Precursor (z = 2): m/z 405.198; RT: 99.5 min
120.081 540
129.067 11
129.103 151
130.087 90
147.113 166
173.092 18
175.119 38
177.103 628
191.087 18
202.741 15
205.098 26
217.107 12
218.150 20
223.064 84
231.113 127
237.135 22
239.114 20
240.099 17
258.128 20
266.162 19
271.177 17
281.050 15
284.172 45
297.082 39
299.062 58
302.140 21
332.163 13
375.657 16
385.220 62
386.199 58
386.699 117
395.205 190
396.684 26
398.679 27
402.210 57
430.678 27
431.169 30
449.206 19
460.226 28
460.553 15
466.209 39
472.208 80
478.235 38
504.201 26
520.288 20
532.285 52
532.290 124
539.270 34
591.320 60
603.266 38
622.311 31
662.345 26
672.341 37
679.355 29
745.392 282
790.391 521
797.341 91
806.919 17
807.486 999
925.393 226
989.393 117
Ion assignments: 147.113 [y(1)], 218.150 [y(2)], 478.235 [y(4)], 591.320 [y(5)], 662.345 [y(6)], 332.163 [b(3)], 129.103 [y(1)-H2O], 130.087 [y(1)-NH3], 460.226 [y(4)-H2O], 191.087 [a(2)], 396.684 [parent-NH3++]
Best candidate: M[+15.9949]ALEMAK [90%]
Modified residues: oxidation on M1; Residues whose order the peaks leave open: E4-M5

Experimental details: Sample details: organism: Helicobacter pylori. Proteins were cut into peptides with trypsin.